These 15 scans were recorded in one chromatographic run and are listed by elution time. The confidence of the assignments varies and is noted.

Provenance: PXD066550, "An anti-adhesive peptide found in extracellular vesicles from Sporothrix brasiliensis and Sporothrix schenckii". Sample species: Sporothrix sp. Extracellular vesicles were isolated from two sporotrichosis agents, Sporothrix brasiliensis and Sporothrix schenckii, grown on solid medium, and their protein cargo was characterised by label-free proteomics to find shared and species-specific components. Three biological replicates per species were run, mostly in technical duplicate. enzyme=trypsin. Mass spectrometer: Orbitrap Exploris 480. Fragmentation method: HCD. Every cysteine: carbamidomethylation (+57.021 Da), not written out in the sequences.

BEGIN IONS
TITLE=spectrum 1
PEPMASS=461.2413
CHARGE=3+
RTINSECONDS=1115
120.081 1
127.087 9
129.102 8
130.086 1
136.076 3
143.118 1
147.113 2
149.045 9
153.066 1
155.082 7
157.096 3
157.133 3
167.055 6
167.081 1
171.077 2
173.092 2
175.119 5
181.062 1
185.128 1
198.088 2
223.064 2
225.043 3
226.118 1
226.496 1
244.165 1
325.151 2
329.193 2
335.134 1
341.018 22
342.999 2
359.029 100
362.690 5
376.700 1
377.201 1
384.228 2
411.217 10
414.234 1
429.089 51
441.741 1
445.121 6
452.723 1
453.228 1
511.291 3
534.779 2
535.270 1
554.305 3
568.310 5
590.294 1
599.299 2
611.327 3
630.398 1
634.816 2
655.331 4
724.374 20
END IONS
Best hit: LAEADDHEVVKR
Reliability: 90%
Lower-ranked matches: none close
Elemental formula: C58H96N18O21
Precursor mass error: +1.7 ppm
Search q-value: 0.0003
Stretches of unproven order: A4-D5, E8-K11
Assigned peaks: {"157.133": "a2", "175.119": "y1", "185.128": "b2", "384.228": "y6++", "441.741": "y7++", "534.779": "y9++", "590.294": "y10-H2O++", "599.299": "y10++", "630.398": "y5", "634.816": "y11++"}

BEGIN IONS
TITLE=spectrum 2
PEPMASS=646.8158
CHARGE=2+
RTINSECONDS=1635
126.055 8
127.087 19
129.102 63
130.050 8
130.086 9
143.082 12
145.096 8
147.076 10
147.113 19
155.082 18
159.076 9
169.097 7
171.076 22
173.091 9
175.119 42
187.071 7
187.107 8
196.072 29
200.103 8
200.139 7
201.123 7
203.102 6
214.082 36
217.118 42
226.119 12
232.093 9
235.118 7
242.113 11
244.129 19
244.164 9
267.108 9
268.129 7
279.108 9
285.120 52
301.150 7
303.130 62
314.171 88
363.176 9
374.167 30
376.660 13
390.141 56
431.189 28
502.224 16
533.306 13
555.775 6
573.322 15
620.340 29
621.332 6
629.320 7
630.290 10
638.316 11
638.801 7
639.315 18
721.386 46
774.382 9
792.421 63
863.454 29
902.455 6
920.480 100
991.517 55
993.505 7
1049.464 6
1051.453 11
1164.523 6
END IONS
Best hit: no reliable match

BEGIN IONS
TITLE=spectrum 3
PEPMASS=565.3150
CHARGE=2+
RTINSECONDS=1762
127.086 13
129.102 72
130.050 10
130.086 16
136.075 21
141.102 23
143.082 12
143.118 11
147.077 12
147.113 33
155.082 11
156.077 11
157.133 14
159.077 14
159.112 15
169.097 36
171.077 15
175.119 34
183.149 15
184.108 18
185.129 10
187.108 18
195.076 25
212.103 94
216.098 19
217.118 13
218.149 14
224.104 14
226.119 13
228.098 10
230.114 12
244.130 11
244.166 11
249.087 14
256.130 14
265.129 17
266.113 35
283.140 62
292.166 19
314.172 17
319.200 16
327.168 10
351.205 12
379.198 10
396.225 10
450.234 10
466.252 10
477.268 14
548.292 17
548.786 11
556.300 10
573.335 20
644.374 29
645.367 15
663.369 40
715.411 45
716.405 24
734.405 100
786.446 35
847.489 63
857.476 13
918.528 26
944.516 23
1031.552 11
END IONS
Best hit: NPAIAVSSATAK
Reliability: 99%
Lower-ranked matches: none close
Elemental formula: C48H84N14O17
Precursor mass error: +1.4 ppm
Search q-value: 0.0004
Stretches of unproven order: N1-P2, V6-S7, S8-A9
Assigned peaks: {"129.102": "y1-H2O", "130.086": "y1-NH3", "141.102": "PA-CO internal", "147.113": "y1", "157.133": "AI-CO internal", "159.077": "SA internal", "159.112": "VS-CO internal", "169.097": "PA internal", "184.108": "a2", "185.129": "AI internal", "187.108": "VS internal", "195.076": "b2-NH3", "212.103": "b2", "218.149": "y2", "226.119": "ATA-H2O internal", "244.130": "ATA internal", "265.129": "b3-H2O", "266.113": "b3-NH3", "283.140": "b3", "319.200": "y3", "379.198": "b4-NH3", "396.225": "b4", "450.234": "b5-NH3", "477.268": "y5", "663.369": "y7", "734.405": "y8", "847.489": "y9", "918.528": "y10"}

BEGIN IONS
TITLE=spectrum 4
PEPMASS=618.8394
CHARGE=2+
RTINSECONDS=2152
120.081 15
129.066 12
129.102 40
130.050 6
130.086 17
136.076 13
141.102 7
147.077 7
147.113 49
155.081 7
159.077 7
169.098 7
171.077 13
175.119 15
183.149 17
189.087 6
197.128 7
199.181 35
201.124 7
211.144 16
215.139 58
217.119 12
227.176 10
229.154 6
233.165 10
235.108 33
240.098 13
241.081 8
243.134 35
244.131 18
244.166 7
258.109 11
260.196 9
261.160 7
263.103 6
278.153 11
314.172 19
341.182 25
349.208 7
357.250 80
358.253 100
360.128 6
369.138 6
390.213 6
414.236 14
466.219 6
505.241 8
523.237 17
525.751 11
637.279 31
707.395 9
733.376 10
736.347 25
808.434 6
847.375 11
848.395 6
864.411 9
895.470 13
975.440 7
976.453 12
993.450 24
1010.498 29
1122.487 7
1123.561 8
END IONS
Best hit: ILDSTGTSITTK
Reliability: 99%
Lower-ranked matches: none close
Elemental formula: C52H93N13O21
Precursor mass error: +2.7 ppm
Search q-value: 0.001
Stretches of unproven order: G6-I9
Assigned peaks: {"129.102": "y1-H2O", "130.086": "y1-NH3", "147.113": "y1", "199.181": "a2", "227.176": "b2", "349.208": "y3", "707.395": "y7", "808.434": "y8", "895.470": "y9", "1010.498": "y10"}

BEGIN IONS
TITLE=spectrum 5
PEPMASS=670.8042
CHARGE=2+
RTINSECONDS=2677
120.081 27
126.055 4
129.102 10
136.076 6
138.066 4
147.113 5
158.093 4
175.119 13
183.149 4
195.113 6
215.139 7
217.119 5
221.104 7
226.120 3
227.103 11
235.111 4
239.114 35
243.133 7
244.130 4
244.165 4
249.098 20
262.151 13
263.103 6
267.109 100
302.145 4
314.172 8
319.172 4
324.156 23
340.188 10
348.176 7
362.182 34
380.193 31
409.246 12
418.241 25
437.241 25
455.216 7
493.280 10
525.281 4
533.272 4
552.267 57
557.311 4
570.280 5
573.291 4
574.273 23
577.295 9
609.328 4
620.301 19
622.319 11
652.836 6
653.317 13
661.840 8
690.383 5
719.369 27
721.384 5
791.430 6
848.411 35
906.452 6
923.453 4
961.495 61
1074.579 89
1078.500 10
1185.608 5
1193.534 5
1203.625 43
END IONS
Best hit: FDGDDTLTVDSR
Reliability: 90%
Lower-ranked matches: none close
Elemental formula: C55H85N15O24
Precursor mass error: +3.5 ppm
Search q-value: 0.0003
Stretches of unproven order: G3-D4, T8-D10
Assigned peaks: {"120.081": "Imm-F", "158.093": "y1-NH3", "175.119": "y1", "235.111": "a2", "262.151": "y2", "263.103": "b2", "577.295": "y5", "690.383": "y6", "791.430": "y7", "906.452": "y8", "1078.500": "y10", "1193.534": "y11"}
Probably mixed in: HEILEVSDVSGR (2+), giving b2 267.109, y3 319.172, b3 380.193, y4 418.241, b4 493.280, y5 533.272, y6 620.301, b5 622.319, y7 719.369, b6 721.384, y8 848.411, b8 923.453, y9 961.495, y10 1074.579, y11 1203.625

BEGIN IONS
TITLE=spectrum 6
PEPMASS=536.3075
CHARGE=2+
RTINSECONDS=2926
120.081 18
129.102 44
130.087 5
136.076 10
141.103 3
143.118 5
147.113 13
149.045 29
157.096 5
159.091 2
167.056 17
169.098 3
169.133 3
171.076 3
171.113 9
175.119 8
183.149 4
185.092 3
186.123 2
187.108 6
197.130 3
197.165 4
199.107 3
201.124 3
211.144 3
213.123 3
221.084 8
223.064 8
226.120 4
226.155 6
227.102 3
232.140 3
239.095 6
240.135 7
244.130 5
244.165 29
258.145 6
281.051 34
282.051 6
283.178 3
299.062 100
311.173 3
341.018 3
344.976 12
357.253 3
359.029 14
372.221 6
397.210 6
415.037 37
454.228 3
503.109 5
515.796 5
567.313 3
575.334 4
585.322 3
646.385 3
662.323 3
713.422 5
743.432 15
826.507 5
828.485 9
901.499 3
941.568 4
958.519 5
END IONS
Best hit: LGSAPALDLSK
Reliability: 90%
Lower-ranked matches: none close
Elemental formula: C47H82N12O16
Precursor mass error: +3.1 ppm
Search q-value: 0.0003
Stretches of unproven order: L7-S10
Assigned peaks: {"129.102": "y1-H2O", "130.087": "y1-NH3", "143.118": "a2", "147.113": "y1", "171.113": "b2", "240.135": "b3-H2O", "258.145": "b3", "311.173": "b4-H2O", "372.221": "y7++", "575.334": "y5", "646.385": "y6", "743.432": "y7", "901.499": "y9", "958.519": "y10"}

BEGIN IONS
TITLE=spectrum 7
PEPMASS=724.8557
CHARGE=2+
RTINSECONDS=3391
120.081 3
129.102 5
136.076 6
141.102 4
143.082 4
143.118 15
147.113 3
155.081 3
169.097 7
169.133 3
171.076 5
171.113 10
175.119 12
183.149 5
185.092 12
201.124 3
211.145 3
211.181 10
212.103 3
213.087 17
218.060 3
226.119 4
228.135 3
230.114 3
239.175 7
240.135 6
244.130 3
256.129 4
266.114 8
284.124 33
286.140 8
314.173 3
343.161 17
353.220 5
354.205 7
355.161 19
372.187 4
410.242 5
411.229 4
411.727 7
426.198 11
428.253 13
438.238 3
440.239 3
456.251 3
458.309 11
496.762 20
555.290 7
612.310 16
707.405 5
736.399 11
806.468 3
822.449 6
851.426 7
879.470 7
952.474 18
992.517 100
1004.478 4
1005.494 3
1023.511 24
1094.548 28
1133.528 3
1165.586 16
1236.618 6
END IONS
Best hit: DPAAAATDYDIAVR
Reliability: 99%
Lower-ranked matches: none close
Elemental formula: C62H97N17O23
Precursor mass error: +1.7 ppm
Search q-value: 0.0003
Stretches of unproven order: D1-P2, Y9-D10, I11-V13
Assigned peaks: {"136.076": "Imm-Y", "141.102": "PA-CO internal", "143.082": "AA internal", "143.118": "AV-CO internal", "169.097": "PA internal", "171.113": "AV internal", "175.119": "y1", "185.092": "a2", "213.087": "b2", "226.119": "AAT-H2O internal", "240.135": "PAA internal", "244.130": "AAT internal", "256.129": "a3", "266.114": "b3-H2O", "284.124": "b3", "355.161": "b4", "426.198": "b5", "458.309": "y4", "736.399": "y6", "851.426": "y7", "952.474": "y8", "1005.494": "y9-H2O", "1023.511": "y9", "1094.548": "y10", "1165.586": "y11", "1236.618": "y12"}

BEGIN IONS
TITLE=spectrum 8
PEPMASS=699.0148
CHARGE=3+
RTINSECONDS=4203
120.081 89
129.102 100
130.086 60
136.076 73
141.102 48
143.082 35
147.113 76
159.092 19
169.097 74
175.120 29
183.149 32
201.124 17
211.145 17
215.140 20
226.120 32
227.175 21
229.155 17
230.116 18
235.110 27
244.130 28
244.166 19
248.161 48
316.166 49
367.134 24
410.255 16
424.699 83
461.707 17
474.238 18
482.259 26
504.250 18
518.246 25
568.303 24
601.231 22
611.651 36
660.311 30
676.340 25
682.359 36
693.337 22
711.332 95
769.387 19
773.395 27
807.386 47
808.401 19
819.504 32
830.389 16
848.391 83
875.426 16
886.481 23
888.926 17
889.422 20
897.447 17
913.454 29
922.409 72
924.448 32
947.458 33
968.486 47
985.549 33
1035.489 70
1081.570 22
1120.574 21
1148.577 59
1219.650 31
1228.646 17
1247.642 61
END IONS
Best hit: FDYRPQDLIVHGGDYATK
Reliability: 99%
Lower-ranked matches: none close
Elemental formula: C95H139N25O29
Precursor mass error: +2.6 ppm
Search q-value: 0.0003
Stretches of unproven order: F1-D2, Y3-Q6, G12-D14
Assigned peaks: {"120.081": "Imm-F", "129.102": "y1-H2O", "130.086": "y1-NH3", "136.076": "Imm-Y", "147.113": "y1", "226.120": "PQ internal", "227.175": "LI internal", "235.110": "a2", "248.161": "y2", "367.134": "HGGD internal", "424.699": "y8++", "461.707": "b7++", "474.238": "y9++", "482.259": "y4", "518.246": "b8++", "611.651": "y16+++", "693.337": "p-NH3+++", "711.332": "y7", "807.386": "b6", "830.389": "y8-H2O", "848.391": "y8", "888.926": "b15++", "889.422": "b15++ 13C", "922.409": "b7", "924.448": "b16++", "947.458": "y9", "1035.489": "b8", "1120.574": "a9", "1148.577": "b9", "1219.650": "a10", "1247.642": "b10"}

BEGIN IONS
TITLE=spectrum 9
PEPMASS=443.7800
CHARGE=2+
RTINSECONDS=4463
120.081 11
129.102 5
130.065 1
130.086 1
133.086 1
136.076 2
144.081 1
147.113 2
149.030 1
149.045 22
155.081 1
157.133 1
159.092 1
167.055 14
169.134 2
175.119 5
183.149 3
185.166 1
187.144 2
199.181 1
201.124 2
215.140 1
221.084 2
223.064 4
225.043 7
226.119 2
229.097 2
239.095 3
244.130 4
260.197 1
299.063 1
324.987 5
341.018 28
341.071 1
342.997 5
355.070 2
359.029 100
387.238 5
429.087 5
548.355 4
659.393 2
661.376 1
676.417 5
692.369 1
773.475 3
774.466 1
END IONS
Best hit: LPQFLLR
Reliability: 90%
Lower-ranked matches: none close
Elemental formula: C43H71N11O9
Precursor mass error: +2.1 ppm
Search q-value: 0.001
Stretches of unproven order: F4-L6
Assigned peaks: {"120.081": "Imm-F", "175.119": "y1", "183.149": "a2", "387.238": "y6++", "548.355": "y4", "659.393": "y5-NH3", "676.417": "y5", "773.475": "y6"}

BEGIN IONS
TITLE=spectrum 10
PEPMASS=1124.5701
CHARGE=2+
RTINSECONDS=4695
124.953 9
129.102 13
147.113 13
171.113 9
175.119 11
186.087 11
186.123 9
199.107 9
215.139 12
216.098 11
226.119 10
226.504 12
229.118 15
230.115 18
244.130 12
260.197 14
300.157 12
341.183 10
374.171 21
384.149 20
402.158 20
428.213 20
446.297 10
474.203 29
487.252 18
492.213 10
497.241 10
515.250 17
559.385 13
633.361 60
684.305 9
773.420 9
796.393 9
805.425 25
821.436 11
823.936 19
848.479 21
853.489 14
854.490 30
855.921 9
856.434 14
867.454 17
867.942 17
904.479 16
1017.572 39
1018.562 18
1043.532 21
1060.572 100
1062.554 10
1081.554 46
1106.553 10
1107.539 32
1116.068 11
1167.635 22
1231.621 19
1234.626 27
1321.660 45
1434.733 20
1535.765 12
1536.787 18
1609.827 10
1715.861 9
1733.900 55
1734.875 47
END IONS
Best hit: IDANTPTTLSGDDVSSDLSVIK
Reliability: 99%
Lower-ranked matches: none close
Elemental formula: C94H158N24O39
Precursor mass error: +6.2 ppm
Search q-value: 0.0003
Stretches of unproven order: I1-D2, N4-T5, P6-T7, G11-D12, D13-V14, S15-D17, S19-V20
Assigned peaks: {"129.102": "y1-H2O", "147.113": "y1", "229.118": "b2", "260.197": "y2", "300.157": "b3", "446.297": "y4", "487.252": "a5", "497.241": "b5-H2O", "515.250": "b5", "559.385": "y5", "796.393": "b8-H2O", "848.479": "y8", "867.454": "y17++", "1062.554": "y10", "1116.068": "p-NH3++", "1234.626": "y12", "1321.660": "y13", "1434.733": "y14", "1535.765": "y15", "1715.861": "y17-H2O", "1733.900": "y17"}

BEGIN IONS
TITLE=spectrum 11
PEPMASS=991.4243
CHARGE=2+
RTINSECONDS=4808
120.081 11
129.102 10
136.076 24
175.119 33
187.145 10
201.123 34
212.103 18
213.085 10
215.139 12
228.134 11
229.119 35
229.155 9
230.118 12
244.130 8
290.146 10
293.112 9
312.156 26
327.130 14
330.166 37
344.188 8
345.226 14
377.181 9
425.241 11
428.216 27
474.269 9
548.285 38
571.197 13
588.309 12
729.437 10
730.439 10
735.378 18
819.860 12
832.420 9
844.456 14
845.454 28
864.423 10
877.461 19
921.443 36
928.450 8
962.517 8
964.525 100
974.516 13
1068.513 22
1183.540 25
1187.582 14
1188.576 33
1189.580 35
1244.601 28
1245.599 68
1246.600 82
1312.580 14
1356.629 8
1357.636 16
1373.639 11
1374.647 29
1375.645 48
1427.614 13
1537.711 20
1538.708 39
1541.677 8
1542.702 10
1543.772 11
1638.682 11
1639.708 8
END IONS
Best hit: DIDPNDEDFGEFNAIDR
Reliability: 99%
Lower-ranked matches: none close
Elemental formula: C84H120N22O34
Precursor mass error: +0.2 ppm
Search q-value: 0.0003
Stretches of unproven order: D1-I2, P4-N5, A14-I15
Assigned peaks: {"120.081": "Imm-F", "175.119": "y1", "201.123": "a2", "229.119": "b2", "290.146": "y2", "327.130": "DPN internal", "474.269": "y4", "571.197": "PNDED internal", "588.309": "y5", "735.378": "y6", "819.860": "y14++", "864.423": "y7", "921.443": "y8", "1068.513": "y9", "1183.540": "y10", "1312.580": "y11", "1427.614": "y12"}

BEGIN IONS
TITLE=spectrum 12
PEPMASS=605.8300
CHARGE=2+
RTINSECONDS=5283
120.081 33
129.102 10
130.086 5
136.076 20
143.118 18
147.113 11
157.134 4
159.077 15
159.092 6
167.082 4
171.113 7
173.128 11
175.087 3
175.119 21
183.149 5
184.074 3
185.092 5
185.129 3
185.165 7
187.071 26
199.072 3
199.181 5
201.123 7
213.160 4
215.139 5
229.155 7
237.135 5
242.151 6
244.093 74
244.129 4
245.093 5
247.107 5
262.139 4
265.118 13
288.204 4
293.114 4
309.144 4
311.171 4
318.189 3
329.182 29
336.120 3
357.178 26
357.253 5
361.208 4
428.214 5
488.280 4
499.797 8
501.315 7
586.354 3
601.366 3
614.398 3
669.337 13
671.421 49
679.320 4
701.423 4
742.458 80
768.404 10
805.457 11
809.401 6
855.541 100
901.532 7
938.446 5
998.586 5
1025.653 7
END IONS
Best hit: EYLGFLNNLK
Reliability: 90%
Lower-ranked matches: none close
Elemental formula: C57H87N13O16
Precursor mass error: +5.0 ppm
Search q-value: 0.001
Stretches of unproven order: E1-Y2, G4-F5, N7-L9
Assigned peaks: {"120.081": "Imm-F", "129.102": "y1-H2O", "130.086": "y1-NH3", "136.076": "Imm-Y", "147.113": "y1", "265.118": "a2", "293.114": "b2", "488.280": "y4", "601.366": "y5", "805.457": "y7"}

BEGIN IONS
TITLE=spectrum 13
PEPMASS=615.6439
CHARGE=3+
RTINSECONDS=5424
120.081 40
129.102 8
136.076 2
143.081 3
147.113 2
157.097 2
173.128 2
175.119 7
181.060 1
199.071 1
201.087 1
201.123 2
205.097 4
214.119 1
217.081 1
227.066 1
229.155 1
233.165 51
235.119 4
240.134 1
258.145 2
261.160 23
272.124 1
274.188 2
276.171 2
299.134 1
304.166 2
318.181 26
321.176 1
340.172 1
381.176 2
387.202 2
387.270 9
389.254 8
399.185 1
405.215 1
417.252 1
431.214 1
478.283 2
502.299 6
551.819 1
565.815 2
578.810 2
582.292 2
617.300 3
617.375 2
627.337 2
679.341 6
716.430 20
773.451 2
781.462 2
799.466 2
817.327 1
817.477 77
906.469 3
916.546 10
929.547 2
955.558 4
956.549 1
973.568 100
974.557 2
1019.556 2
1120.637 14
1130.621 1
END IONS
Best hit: EDSIFPHINLPGGFSSK
Reliability: 90%
Lower-ranked matches: none close
Elemental formula: C84H125N21O26
Precursor mass error: -0.3 ppm
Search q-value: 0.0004
Stretches of unproven order: E1-F5, N9-L10, G12-F14
Assigned peaks: {"120.081": "Imm-F", "129.102": "y1-H2O", "147.113": "y1", "217.081": "a2", "227.066": "b2-H2O", "321.176": "y3", "340.172": "y7++", "578.810": "y11++", "582.292": "y6", "627.337": "y12++", "679.341": "y7", "906.469": "y9", "1019.556": "y10"}

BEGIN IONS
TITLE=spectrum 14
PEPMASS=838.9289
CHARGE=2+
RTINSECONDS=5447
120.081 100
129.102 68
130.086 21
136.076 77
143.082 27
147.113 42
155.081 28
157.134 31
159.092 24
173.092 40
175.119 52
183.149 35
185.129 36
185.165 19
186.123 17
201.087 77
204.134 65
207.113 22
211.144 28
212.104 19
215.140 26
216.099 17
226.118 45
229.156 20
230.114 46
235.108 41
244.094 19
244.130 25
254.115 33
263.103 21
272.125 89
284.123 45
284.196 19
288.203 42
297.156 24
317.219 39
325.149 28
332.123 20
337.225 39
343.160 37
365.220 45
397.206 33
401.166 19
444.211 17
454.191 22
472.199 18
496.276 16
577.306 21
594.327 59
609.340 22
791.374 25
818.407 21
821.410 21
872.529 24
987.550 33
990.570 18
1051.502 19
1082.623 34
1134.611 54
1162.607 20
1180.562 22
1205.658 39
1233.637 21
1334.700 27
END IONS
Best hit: EAAAEAFDSLQQVIGK
Reliability: 99%
Lower-ranked matches: none close
Elemental formula: C73H117N19O26
Precursor mass error: +0.9 ppm
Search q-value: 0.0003
Stretches of unproven order: E1-A2, S9-V13
Assigned peaks: {"120.081": "Imm-F", "129.102": "y1-H2O", "130.086": "y1-NH3", "143.082": "AA internal", "147.113": "y1", "173.092": "a2", "186.123": "y2-H2O", "201.087": "b2", "204.134": "y2", "235.108": "FD-CO internal", "244.130": "a3", "254.115": "b3-H2O", "263.103": "FD internal", "272.125": "b3", "317.219": "y3", "325.149": "b4-H2O", "343.160": "b4", "444.211": "a5", "454.191": "b5-H2O", "472.199": "b5", "594.327": "y11-H2O++", "872.529": "y8", "987.550": "y9", "1134.611": "y10", "1205.658": "y11", "1334.700": "y12"}

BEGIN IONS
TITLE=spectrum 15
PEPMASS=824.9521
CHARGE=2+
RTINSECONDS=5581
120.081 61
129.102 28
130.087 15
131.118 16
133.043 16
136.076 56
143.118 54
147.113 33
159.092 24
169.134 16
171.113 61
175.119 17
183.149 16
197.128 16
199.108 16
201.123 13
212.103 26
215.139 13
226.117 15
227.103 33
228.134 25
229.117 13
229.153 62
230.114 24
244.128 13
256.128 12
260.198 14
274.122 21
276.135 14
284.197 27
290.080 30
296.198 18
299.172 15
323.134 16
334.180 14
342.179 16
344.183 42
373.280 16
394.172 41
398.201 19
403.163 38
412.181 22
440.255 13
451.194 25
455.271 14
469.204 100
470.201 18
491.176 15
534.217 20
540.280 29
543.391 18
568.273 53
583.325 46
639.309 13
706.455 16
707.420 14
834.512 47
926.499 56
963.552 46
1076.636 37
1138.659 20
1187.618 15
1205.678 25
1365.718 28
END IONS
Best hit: AVICELEGAYGLLIK
Reliability: 99%
Lower-ranked matches: none close
Elemental formula: C75H125N17O22S
Precursor mass error: -0.6 ppm
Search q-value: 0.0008
Stretches of unproven order: A1-V2, G8-A9, G11-L12
Assigned peaks: {"129.102": "y1-H2O", "130.087": "y1-NH3", "133.043": "Imm-C(cam)", "136.076": "Imm-Y", "143.118": "a2", "147.113": "y1", "171.113": "b2", "260.198": "y2", "284.197": "b3", "373.280": "y3", "403.163": "ICE internal", "543.391": "y5", "706.455": "y6", "834.512": "y8", "963.552": "y9", "1076.636": "y10", "1205.678": "y11", "1365.718": "y12"}